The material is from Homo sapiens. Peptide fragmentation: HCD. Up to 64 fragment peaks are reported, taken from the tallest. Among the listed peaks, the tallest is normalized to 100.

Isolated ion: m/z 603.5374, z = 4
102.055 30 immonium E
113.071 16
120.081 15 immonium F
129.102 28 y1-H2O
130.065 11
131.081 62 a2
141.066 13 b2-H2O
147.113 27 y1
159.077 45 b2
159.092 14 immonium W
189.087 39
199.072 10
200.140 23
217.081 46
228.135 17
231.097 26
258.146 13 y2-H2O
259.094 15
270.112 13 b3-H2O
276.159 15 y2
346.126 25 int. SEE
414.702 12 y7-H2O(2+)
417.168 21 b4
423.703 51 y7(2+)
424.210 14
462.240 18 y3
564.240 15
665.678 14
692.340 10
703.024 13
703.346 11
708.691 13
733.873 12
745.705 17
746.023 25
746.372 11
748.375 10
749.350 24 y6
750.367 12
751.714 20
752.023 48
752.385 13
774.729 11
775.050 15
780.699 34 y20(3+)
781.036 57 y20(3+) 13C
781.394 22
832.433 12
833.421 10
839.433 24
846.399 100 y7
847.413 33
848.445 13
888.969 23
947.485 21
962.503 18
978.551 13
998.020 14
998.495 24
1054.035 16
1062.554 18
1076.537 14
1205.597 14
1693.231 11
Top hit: ASEEAFVKESKEETPGTEWEK
Confidence in the match: 90%
Theoretical neutral mass: 2410.1176 Da
Explained intensity: 44%
Cleavages seen: 8 of 20
Species: Homo sapiens
Precursor neutral mass: 2410.120 Da
Residues whose order the peaks leave open: A5-T14, G16-E18